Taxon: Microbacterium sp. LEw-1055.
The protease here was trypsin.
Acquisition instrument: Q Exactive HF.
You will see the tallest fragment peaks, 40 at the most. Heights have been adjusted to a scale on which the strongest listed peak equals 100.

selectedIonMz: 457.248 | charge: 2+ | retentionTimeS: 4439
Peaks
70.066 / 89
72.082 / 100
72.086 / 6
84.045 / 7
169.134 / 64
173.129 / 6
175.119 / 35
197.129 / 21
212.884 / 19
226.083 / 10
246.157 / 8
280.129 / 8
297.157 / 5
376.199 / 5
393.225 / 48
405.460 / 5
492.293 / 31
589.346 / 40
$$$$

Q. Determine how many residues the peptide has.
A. Its length is 8 residues.

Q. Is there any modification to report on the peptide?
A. Yes, namely cyclisation to pyroglutamate on the N-terminus.

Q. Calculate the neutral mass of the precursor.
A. 912.481 Da; that is (m/z − 1.00728) times 2.

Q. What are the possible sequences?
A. (-17.03)-QNVPVFAR (0.99)

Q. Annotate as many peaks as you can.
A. 175.119 is y1 | 246.157 is y2 | 393.225 is y3 | 492.293 is y4 | 589.346 is y5 | 226.083 is b2 | 376.199 is y3-NH3 | 84.045 is a1 | 297.157 is a3 | 169.134 is int VP-CO | 197.129 is int VP | 70.066 is Imm-P | 72.082 is Imm-V

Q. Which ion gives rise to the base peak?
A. m/z 72.082 is labelled Imm-V, which refers to the immonium ion of valine.

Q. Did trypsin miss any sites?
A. None were missed.

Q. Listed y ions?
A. y1, y2, y3, y4 and y5.

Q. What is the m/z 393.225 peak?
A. m/z 393.225 is assigned as y3, that is, the last 3 residues (FAR), charge 1+.